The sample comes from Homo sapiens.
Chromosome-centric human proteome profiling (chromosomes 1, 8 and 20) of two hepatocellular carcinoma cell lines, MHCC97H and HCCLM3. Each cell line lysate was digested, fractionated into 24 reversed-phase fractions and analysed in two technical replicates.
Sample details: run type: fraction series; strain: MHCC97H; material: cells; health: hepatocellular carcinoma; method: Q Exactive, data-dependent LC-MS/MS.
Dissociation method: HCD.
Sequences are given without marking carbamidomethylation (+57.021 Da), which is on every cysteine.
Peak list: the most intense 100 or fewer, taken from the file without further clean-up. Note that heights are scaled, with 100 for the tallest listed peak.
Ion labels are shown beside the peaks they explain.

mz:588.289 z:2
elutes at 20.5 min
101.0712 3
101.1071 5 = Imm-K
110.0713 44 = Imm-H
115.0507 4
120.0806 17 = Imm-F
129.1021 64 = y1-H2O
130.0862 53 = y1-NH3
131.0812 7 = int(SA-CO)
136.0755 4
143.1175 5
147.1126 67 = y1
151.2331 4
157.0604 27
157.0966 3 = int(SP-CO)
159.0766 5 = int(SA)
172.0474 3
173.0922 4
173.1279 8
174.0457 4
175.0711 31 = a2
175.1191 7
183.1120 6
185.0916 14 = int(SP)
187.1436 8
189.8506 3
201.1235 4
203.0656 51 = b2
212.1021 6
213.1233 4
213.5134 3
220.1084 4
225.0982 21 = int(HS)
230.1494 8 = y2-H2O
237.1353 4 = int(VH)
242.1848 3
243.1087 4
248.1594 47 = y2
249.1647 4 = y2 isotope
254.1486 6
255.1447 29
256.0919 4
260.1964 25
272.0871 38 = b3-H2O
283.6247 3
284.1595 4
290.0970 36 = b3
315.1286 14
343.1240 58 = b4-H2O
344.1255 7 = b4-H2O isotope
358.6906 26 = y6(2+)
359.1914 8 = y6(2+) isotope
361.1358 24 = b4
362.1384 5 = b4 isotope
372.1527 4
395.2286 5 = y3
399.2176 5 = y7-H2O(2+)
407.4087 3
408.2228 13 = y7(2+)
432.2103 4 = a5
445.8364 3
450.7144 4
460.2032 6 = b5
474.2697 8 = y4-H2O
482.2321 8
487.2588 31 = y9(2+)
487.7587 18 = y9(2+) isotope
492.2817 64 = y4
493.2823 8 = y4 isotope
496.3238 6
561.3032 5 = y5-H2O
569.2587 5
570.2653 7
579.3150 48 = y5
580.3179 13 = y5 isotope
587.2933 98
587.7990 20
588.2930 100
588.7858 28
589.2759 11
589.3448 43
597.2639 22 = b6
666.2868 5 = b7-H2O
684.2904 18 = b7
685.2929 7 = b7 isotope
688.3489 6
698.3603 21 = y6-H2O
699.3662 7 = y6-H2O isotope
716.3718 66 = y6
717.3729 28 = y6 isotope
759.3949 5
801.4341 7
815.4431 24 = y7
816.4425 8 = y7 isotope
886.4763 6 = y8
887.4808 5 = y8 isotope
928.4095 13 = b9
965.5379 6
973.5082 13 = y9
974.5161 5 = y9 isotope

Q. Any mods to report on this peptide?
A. Negative.

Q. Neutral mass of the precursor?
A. Using (m/z − 1.00728) × 2, the mass is 1174.563 Da.

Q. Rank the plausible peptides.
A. SDSAVHSPFTK
Posterior probability: 0.99
Alternative assignments: none found

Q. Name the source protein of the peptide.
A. Ubiquitin-associated protein 2-like (UBAP2L, Q14157), residues 410 to 420.

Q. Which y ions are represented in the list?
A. y1, y2, y3, y4, y5, y6, y7, y8 and y9.

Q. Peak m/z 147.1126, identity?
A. The peak at m/z 147.1126 is y1: the last residue (K), charge 1+.